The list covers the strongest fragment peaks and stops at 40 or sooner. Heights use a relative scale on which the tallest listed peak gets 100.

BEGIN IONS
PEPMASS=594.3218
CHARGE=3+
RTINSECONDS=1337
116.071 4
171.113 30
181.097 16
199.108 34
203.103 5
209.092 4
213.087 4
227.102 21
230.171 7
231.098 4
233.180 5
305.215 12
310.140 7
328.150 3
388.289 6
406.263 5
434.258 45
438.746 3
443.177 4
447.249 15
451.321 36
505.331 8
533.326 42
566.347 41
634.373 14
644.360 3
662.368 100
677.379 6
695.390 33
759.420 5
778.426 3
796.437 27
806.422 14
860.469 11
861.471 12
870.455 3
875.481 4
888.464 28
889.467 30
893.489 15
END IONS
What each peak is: 451.321 is y1 | 566.347 is y2 | 695.390 is y3 | 796.437 is y4 | 893.489 is y5 | 447.249 is y5^2 | 434.258 is b1 | 533.326 is b2 | 662.368 is b3 | 759.420 is b4 | 888.464 is b5 | 677.379 is y3-H2O | 778.426 is y4-H2O | 875.481 is y5-H2O | 644.360 is b3-H2O | 870.455 is b5-H2O | 406.263 is a1 | 505.331 is a2 | 634.373 is a3 | 860.469 is a5 | 171.113 is internal PT-CO | 181.097 is internal PT-H2O | 199.108 is internal PT | 203.103 is internal TE-CO | 209.092 is internal EP-H2O | 213.087 is internal TE-H2O | 227.102 is internal EP | 231.098 is internal TE | 310.140 is internal EPT-H2O | 328.150 is internal EPT | 443.177 is internal PTED | 305.215 is intact tag | 861.471 is a5 13C | 889.467 is b5 13C
First choice: (tmtpro)-EVEPEPTEDK(tmtpro) (prob. 99%)
Molecular formula: C65[13C]14H127N13[15N]4O28
Theoretical neutral mass: 1779.9388 Da
Mass error: +2.7 ppm
Matched intensity: 94%
Backbone bonds with an ion: 9 of 9
Protein's organism: Homo sapiens
Measured neutral mass: 1779.944 Da
Residues whose order the peaks leave open: none

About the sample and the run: The sample under study is from Homo sapiens. Sample conditions: material: cells. The peptides result from digestion with trypsin. For these spectra the fragmentation method was HCD.